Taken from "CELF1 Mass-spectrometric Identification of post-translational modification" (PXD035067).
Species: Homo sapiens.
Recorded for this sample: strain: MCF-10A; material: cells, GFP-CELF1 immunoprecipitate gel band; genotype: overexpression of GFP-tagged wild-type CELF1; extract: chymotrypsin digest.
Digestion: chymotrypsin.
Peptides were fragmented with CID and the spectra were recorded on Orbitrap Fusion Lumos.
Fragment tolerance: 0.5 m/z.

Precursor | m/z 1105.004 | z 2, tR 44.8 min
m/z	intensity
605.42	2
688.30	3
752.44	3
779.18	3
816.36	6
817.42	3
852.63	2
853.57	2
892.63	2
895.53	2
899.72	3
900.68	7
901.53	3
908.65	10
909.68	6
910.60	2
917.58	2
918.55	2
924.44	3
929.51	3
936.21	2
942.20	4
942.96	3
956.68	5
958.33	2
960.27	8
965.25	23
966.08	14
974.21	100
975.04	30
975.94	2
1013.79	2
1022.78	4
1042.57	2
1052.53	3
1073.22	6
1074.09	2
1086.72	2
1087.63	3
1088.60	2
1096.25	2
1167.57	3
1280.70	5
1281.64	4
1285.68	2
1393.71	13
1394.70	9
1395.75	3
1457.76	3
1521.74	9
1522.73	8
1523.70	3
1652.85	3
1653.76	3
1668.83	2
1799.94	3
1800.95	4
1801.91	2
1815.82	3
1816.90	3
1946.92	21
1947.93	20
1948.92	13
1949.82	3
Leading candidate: HLPQEFGDQDILQM[Oxidation]FMPF
How sure: 40%
Next best: HLPQEFGDQDILQMFM[Oxidation]PF (30%); HLPQEFGDQDLLQMFM[Oxidation]PF (30%)
Fragment annotation (first sequence): b5+ 605.42, y5+ 688.30, b6+ 752.44, y6+ 816.36, y6+ isotope 817.42, b15++ 908.65, b8+ 924.44, y7+ 929.51, b16++ 974.21, y8+ 1042.57, b9+ 1052.53, b10+ 1167.57, b11+ 1280.70, b11+ isotope 1281.64, b12+ 1393.71, b12+ isotope 1394.70, y12+ 1457.76, b13+ 1521.74, b13+ isotope 1522.73, b14+ 1668.83, b15+ 1815.82, b15+ isotope 1816.90, b16+ 1946.92, b16+ isotope 1947.93